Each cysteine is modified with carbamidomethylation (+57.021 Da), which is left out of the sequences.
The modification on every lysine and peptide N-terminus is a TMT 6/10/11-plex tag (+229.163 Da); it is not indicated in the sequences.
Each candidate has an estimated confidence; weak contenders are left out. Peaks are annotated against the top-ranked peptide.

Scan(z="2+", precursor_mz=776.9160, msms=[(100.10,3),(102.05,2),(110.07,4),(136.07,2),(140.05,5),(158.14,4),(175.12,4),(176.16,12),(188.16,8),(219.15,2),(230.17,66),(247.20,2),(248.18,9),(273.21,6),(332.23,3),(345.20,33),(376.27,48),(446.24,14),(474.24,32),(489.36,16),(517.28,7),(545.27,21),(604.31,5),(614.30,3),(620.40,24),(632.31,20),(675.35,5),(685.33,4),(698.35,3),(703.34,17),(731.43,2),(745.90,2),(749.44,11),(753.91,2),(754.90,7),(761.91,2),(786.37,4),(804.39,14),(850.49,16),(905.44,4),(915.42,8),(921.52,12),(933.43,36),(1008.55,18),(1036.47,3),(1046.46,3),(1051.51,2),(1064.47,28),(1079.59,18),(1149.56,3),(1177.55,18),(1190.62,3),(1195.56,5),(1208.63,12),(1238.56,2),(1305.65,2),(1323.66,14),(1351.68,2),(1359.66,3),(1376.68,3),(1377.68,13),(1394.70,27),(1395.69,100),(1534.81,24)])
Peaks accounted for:
m/z 102.05: imm. E
m/z 230.17: intact tag
m/z 345.20: b1
m/z 376.27: y1
m/z 446.24: a2
m/z 474.24: b2
m/z 489.36: y2
m/z 517.28: a3
m/z 545.27: b3
m/z 604.31: a4
m/z 614.30: b4-H2O
m/z 620.40: y3
m/z 632.31: b4
m/z 675.35: a5
m/z 685.33: b5-H2O
m/z 703.34: b5
m/z 731.43: y4-H2O
m/z 749.44: y4
m/z 786.37: b6-H2O
m/z 804.39: b6
m/z 850.49: y5
m/z 905.44: a7
m/z 915.42: b7-H2O
m/z 921.52: y6
m/z 933.43: b7
m/z 1008.55: y7
m/z 1036.47: a8
m/z 1046.46: b8-H2O
m/z 1064.47: b8
m/z 1079.59: y8
m/z 1149.56: a9
m/z 1177.55: b9
m/z 1190.62: y9-H2O
m/z 1208.63: y9
Suggested sequence: DEASATEMLK [firm]
PTMs: only the fixed ones; Calculated monoisotopic mass: 1551.8220 Da; Precursor mass error: -2.9 ppm; Species: Nematostella vectensis; Order taken from the database: none

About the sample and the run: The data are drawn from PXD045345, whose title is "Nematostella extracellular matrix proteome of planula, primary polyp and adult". The sample originates from Nematostella vectensis. Conditions of this sample: material: decellularized mesoglea (extracellular matrix). For digestion, trypsin was used. Measured on Q Exactive.